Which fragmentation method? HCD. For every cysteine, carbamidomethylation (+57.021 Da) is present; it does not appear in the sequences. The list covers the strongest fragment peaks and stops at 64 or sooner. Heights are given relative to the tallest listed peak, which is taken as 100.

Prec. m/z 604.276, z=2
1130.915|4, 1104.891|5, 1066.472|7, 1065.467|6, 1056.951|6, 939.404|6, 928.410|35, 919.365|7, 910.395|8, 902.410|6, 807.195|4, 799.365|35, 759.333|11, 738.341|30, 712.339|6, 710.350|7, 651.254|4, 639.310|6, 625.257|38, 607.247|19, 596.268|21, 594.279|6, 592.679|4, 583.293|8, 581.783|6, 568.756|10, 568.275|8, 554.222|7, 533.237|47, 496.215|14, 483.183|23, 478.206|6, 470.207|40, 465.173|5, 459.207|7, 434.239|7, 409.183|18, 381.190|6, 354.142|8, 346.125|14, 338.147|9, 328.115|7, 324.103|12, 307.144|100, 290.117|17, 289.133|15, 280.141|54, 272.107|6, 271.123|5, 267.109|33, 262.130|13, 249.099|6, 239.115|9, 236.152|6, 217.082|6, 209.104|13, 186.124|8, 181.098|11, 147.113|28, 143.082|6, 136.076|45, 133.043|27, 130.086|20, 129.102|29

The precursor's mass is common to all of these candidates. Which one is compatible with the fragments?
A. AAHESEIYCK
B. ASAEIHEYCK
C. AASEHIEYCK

Candidate A: AAHESEIYCK.

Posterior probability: 99%
Peak annotations:
129.102 → y1-H2O
130.086 → y1-NH3
133.043 → imm. C(cam)
136.076 → imm. Y
143.082 → b2
147.113 → y1
209.104 → internal AH
217.082 → internal ES
239.115 → internal HE-CO
249.099 → internal HE-H2O
262.130 → b3-H2O
267.109 → internal HE
280.141 → b3
289.133 → y2-H2O
290.117 → y2-NH3
307.144 → y2
324.103 → internal YC
328.115 → internal ESE-H2O
338.147 → internal AHE
346.125 → internal ESE
354.142 → internal HES
381.190 → a4
409.183 → b4
459.207 → internal ESEI
470.207 → y3
478.206 → b5-H2O
483.183 → internal HESE
496.215 → b5
533.237 → y8^2+
568.756 → y9^2+
583.293 → y4
607.247 → b6-H2O
625.257 → b6
710.350 → a7
712.339 → y5
738.341 → b7
799.365 → y6
910.395 → y7-H2O
928.410 → y7
1065.467 → y8
1066.472 → y8 13C